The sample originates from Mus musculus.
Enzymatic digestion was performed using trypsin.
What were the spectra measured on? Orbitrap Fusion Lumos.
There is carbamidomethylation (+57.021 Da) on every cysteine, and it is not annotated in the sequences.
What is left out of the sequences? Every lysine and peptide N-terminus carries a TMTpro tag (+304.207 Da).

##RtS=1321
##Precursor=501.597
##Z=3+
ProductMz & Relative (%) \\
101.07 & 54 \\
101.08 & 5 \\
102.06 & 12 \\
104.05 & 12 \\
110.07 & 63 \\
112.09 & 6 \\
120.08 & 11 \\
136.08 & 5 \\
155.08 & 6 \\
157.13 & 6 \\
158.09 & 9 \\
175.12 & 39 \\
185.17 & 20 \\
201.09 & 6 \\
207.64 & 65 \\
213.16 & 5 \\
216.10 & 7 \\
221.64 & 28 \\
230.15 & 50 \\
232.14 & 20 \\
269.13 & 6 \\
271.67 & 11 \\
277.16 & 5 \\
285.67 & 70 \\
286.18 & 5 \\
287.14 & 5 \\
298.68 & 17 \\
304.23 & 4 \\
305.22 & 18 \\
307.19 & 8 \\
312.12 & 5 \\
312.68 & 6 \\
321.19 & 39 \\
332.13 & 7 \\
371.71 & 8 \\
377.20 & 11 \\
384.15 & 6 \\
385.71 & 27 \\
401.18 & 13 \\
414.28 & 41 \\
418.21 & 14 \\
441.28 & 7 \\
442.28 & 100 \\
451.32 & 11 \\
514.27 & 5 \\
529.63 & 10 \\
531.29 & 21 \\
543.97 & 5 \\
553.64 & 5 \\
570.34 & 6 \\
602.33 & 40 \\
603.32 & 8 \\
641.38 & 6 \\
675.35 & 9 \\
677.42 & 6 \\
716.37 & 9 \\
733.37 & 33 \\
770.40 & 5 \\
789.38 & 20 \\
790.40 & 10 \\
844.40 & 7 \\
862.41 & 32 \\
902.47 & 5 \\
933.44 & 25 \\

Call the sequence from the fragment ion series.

Precursor m/z 501.597 at 3+ works out to 1501.769 Da neutral mass.

We read the y series from the C-terminus, starting from water plus a proton (19.018):
y1 175.12: +156.10 = R
y3 418.21: +243.09 = a mass that would fit D + Q, or E + N, or G + W
y4 531.29: +113.08 = L/I
y5 602.33: +71.04 = A
y6 733.37: +131.04 = M
y7 862.41: +129.04 = E
y8 933.44: +71.03 = A
Step from the last y ion to MH+: 569.34 = a mass that would fit H + Q, after taking off the terminal +304.21

b series, N-terminal residue first, counted from a proton (1.007):
b1 442.28: +441.27 = H with the terminal +304.21
b2 570.34: +128.06 = Q
b3 641.38: +71.04 = A

So far the sequence reads HQAEMAL<gap 243.09>R, with masses in place of the unread parts. L is written for L/I.

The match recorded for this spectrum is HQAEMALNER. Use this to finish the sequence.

NE weighs 243.086, for the gap of 243.09.
Its calculated mass is 1501.763 Da, and the precursor gives 1501.769.

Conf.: 0.99
Peaks accounted for: 175.12 = y1 +R, 418.21 = y3 +NE, 531.29 = y4 +L, 602.33 = y5 +A, 733.37 = y6 +M, 862.41 = y7 +E, 933.44 = y8 +A, 442.28 = b1 +H, 221.64 = b1++, 570.34 = b2 +Q, 285.67 = b2++, 641.38 = b3 +A, 321.19 = b3++, 385.71 = b4++ +E, 158.09 = y1-NH3, 287.14 = y2-NH3, 401.18 = y3-NH3, 514.27 = y4-NH3, 844.40 = y7-H2O, 277.16 = b2-NH3++, 312.68 = b3-NH3++, 377.20 = b4-NH3++, 414.28 = a1, 201.09 = AE internal, 101.07 = Q immonium, 102.06 = E immonium, 104.05 = M immonium, 110.07 = H immonium, 112.09 = R-NH3 immonium, 305.22 = whole tag